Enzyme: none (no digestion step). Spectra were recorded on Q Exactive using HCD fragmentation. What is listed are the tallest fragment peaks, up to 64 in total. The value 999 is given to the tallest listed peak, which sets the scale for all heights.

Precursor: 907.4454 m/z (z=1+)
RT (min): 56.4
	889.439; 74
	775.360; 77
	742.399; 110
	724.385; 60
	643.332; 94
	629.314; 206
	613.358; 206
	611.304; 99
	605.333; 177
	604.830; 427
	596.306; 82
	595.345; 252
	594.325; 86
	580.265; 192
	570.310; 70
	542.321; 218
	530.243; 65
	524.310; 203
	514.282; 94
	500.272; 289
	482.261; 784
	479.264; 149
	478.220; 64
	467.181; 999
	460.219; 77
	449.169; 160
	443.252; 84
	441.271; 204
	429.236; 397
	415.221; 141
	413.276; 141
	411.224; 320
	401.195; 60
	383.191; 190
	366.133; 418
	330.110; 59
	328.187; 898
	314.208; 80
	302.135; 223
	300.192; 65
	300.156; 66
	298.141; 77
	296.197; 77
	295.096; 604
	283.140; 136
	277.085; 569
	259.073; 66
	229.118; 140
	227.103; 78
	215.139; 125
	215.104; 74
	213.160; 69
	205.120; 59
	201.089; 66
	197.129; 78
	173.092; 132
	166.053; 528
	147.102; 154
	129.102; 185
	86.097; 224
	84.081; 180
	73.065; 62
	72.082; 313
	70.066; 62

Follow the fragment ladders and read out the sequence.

Neutral mass 906.438 Da (precursor m/z 907.4454, 1+).

Start at 19.018 (water plus a proton) and follow the y series from the C-terminus:
y1 166.053: +147.035 = M(+15.99)
y2 295.096: +129.043 = E
y3 366.133: +71.037 = A
y4 467.181: +101.048 = T
y5 580.265: +113.084 = L/I
Gap from the last y ion to MH+: 327.18 = a gap that this step does not resolve

Start at 1.007 (a proton) and follow the b series from the N-terminus:
b2 229.118: +228.111 = maybe D + L/I, or E + V, or M + P; order not shown
b3 328.187: +99.069 = V
b4 441.271: +113.084 = L/I
b5 542.321: +101.050 = T
b6 613.358: +71.037 = A
b7 742.399: +129.041 = E
Last b -> MH+ - H2O (whole peptide): 147.04 = M(+15.99)

Sequence with mass gaps: {228.111}VLTAEM(ox). I and L are not distinguished.

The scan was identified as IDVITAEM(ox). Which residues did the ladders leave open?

Gap 228.111 -> ID (228.111)
The peptide's calculated mass is 906.437 Da.

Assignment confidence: firm
Fragment assignments:
  467.181 y_4
  328.187 b_3
  295.096 y_2
  277.085 y_2-H2O
  166.053 y_1
  366.133 y_3
  429.236 internal DVIT
  72.082 imm V
  595.345 b_6-H2O
  86.097 imm L/I
  302.135 y_3-CH4SO
  542.321 b_5
  613.358 b_6
  441.271 b_4
  524.310 b_5-H2O
  580.265 y_5
  449.169 y_4-H2O
  413.276 a_4
  415.221 internal ITAE
  229.118 b_2
  173.092 internal TA
  215.139 internal IT
  742.399 b_7
  314.208 internal VIT
  197.129 internal IT-H2O
  296.197 internal VIT-H2O
  889.439 precursor-H2O
  215.104 internal DV
  213.160 internal VI
  201.089 internal AE
  300.192 a_3
  724.385 b_7-H2O